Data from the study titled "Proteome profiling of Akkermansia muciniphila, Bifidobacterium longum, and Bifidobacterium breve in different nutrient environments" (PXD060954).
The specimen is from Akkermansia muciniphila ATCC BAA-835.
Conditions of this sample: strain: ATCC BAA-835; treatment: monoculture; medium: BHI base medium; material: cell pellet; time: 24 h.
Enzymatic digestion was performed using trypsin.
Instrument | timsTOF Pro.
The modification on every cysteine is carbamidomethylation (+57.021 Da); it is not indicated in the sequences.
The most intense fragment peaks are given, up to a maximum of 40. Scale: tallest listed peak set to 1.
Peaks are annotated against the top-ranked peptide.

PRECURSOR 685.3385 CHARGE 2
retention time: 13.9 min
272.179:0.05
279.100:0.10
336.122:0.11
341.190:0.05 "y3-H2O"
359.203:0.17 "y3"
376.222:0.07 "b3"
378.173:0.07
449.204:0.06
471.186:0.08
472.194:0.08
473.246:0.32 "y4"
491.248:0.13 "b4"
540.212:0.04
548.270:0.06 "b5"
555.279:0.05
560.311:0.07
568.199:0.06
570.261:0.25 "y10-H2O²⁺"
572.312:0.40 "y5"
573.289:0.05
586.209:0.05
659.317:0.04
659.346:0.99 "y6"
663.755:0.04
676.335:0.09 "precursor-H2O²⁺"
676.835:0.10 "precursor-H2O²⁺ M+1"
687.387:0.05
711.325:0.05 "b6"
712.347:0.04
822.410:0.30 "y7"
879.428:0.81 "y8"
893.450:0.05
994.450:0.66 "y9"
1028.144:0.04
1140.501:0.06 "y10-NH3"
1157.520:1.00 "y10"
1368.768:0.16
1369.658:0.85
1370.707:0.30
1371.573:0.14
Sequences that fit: {"LVYDGYSVNSPR": 0.99}
Formula: C61H92N16O20
Bond coverage: 8 of 11
Source protein: Nucleotidyltransferase substrate binding protein, HI0074 family (Amuc_1690, B2UM64)
Protein's organism: Akkermansia muciniphila
Residues the ladder does not order: L1-V2, S10-R12